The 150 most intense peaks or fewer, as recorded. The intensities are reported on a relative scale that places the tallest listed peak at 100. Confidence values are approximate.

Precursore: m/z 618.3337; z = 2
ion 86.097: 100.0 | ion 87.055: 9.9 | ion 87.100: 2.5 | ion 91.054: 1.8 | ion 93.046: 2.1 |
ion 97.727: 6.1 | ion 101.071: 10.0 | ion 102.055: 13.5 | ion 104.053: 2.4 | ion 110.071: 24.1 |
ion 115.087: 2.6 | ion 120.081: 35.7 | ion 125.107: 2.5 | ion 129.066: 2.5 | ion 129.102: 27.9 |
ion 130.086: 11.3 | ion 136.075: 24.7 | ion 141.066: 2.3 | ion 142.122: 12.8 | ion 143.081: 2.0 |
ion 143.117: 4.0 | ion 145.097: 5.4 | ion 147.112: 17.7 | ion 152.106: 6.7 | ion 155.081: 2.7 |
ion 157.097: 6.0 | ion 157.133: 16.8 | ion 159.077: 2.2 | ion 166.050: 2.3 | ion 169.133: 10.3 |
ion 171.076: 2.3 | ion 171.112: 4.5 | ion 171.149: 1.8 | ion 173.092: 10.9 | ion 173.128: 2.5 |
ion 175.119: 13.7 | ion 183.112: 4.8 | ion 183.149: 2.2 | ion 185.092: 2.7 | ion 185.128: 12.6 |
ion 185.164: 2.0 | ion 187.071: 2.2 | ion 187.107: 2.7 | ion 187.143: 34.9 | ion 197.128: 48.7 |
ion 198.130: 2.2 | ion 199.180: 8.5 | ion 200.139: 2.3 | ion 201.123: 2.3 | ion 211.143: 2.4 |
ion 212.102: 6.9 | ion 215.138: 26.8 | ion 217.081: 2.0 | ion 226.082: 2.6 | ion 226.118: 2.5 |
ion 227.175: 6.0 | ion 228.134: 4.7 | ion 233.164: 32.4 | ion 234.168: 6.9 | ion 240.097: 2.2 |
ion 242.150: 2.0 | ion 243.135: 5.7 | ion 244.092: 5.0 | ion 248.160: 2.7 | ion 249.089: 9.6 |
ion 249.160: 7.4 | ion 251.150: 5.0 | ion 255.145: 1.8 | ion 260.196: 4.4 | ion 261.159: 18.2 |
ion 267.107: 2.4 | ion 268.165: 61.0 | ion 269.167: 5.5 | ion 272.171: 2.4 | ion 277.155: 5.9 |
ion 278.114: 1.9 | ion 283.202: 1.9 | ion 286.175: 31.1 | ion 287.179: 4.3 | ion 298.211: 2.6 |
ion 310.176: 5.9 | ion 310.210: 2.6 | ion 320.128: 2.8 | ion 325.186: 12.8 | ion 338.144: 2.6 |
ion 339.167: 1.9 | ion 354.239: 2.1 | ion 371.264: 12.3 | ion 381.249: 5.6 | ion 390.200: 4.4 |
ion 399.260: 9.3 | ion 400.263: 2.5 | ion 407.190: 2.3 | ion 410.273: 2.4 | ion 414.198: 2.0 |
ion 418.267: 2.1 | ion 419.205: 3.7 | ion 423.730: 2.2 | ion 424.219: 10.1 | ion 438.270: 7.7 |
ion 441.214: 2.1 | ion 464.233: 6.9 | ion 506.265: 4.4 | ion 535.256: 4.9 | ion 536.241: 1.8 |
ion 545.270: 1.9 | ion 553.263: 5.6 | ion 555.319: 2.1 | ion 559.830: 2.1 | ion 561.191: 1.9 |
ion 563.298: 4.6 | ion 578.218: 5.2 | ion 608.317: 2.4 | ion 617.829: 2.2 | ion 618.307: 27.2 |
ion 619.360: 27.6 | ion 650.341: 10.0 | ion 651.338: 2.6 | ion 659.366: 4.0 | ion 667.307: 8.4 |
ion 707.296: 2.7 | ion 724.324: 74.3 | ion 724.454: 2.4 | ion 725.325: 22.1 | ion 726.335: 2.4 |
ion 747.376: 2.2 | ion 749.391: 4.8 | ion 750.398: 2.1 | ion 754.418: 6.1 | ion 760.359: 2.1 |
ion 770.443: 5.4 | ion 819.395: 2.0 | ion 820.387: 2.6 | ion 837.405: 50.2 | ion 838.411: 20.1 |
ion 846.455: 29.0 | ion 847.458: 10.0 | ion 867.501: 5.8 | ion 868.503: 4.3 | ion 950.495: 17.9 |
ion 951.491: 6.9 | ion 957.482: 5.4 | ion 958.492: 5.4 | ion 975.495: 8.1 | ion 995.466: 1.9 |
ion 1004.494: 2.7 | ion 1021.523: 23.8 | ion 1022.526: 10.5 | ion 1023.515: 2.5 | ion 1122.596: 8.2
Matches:
- LTALLGNENYK (99%)
PTMs: none; Elemental formula: C55H90N14O18; Intensity explained: 60%; Taxon: Mus musculus; Neutral mass: 1234.653 Da
Interpreted peaks:
L/I immonium 86.097
N immonium 87.055
L/I immonium M+1 87.100
E immonium 102.055
y1-H2O 129.102
y1-NH3 130.086
Y immonium 136.075
int LG-CO 143.117
int TA-CO 145.097
y1 147.112
int TA-H2O 155.081
int AL-CO 157.133
int LG 171.112
int TA 173.092
int AL 185.128
a2 187.143
b2-H2O 197.128
b2-H2O M+1 198.130
int LL-CO 199.180
b2 215.138
int NE-H2O 226.082
int LL 227.175
int NE 244.092
b3-H2O 268.165
b3-H2O M+1 269.167
int NY 278.114
b3 286.175
b3 M+1 287.179
int ALL 298.211
y2 310.176
a4 371.264
b4-H2O 381.249
b4 399.260
b4 M+1 400.263
y3-NH3 407.190
int LGNE 414.198
y7++ 419.205
y3 424.219
y4-H2O 535.256
y4-NH3 536.241
y4 553.263
y5 667.307
y6-NH3 707.296
y6 724.324
y6 M+1 725.325
y7-H2O 819.395
y7-NH3 820.387
y7 837.405
y7 M+1 838.411
y8 950.495
y8 M+1 951.491
y9-NH3 1004.494
y9 1021.523
y9 M+1 1022.526
y10 1122.596

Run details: Sampled organism(s): Mus musculus. Recorded for this sample: material: whole brain; genotype: wild type (Grb2 fl/fl control). The proteins had been digested by trypsin. The instrument was Q Exactive Plus, and the fragmentation method was HCD.